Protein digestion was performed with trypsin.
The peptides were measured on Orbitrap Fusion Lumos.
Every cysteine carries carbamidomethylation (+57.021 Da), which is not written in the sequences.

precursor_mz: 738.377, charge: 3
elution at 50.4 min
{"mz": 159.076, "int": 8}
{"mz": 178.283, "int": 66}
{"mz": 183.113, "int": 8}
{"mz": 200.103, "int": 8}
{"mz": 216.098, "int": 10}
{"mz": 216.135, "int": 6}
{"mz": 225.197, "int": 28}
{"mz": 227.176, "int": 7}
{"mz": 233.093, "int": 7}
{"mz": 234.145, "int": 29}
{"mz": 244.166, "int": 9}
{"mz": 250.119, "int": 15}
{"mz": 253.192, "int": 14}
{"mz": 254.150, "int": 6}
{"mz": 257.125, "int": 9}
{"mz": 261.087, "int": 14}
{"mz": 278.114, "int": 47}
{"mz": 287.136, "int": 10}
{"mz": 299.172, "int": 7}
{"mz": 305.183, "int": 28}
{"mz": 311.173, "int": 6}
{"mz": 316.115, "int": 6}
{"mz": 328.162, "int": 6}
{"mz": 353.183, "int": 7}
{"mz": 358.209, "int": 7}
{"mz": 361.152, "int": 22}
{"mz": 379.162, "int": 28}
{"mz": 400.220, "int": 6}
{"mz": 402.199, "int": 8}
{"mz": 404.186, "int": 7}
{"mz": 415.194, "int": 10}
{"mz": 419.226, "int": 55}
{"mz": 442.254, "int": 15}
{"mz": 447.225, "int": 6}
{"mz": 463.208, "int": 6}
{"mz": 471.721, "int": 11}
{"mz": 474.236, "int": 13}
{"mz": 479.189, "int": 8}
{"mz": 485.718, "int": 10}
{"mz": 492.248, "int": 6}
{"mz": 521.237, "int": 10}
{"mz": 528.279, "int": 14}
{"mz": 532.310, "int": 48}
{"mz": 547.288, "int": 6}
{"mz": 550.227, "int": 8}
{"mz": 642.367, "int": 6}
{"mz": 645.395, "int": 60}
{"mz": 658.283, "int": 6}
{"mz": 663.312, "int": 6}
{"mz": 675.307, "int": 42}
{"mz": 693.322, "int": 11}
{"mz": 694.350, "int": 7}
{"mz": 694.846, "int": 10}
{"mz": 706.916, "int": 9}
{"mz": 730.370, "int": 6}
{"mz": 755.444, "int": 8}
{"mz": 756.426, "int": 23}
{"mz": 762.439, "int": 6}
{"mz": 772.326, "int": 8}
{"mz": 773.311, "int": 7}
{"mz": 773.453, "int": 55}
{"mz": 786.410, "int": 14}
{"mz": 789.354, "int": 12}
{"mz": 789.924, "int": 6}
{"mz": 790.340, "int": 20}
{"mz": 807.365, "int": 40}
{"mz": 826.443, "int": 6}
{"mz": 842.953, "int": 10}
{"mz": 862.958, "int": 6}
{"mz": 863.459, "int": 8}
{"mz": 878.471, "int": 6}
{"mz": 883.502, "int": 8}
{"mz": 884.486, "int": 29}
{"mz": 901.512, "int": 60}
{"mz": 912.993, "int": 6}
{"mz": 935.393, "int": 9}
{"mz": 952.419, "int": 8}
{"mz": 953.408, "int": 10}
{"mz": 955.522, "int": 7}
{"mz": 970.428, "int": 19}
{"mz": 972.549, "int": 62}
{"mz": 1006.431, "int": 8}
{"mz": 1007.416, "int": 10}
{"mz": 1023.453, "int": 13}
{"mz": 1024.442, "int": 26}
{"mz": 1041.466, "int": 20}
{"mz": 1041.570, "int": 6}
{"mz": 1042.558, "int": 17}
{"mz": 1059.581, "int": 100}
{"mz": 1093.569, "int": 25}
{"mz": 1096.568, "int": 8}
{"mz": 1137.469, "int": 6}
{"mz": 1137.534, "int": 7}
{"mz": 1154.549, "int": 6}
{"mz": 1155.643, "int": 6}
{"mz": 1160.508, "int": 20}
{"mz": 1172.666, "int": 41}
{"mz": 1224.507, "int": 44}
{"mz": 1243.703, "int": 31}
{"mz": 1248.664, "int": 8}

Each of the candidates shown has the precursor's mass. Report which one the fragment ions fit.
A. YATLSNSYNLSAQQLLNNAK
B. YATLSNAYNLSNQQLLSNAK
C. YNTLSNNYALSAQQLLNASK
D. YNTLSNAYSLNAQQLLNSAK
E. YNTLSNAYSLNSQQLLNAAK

Chosen: C (YNTLSNNYALSAQQLLNASK).

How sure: almost certain
Assigned peaks:
- 159.076: internal-SA
- 200.103: internal-AQ
- 216.098: internal-NT
- 216.135: y2-H2O
- 227.176: internal-LL
- 234.145: y2
- 250.119: a2
- 257.125: internal-QQ
- 261.087: b2-NH3
- 278.114: b2
- 287.136: internal-SAQ
- 299.172: internal-LNA
- 305.183: y3
- 328.162: internal-AQQ
- 361.152: b3-H2O
- 379.162: b3
- 400.220: internal-LSAQ
- 402.199: y4-NH3
- 415.194: internal-SAQQ
- 419.226: y4
- 442.254: y8-H2O++
- 474.236: b4-H2O
- 479.189: internal-SNNY
- 492.248: b4
- 532.310: y5
- 645.395: y6
- 675.307: b6-H2O
- 693.322: b6
- 755.444: y7-H2O
- 756.426: y7-NH3
- 773.453: y7
- 789.354: b7-H2O
- 790.340: b7-NH3
- 807.365: b7
- 883.502: y8-H2O
- 884.486: y8-NH3
- 901.512: y8
- 952.419: b8-H2O
- 953.408: b8-NH3
- 955.522: y9-NH3
- 970.428: b8
- 972.549: y9
- 1023.453: b9-H2O
- 1024.442: b9-NH3
- 1041.466: b9
- 1041.570: y10-H2O
- 1042.558: y10-NH3
- 1059.581: y10
- 1137.534: b10-NH3
- 1154.549: b10
- 1155.643: y11-NH3
- 1172.666: y11
- 1243.703: y12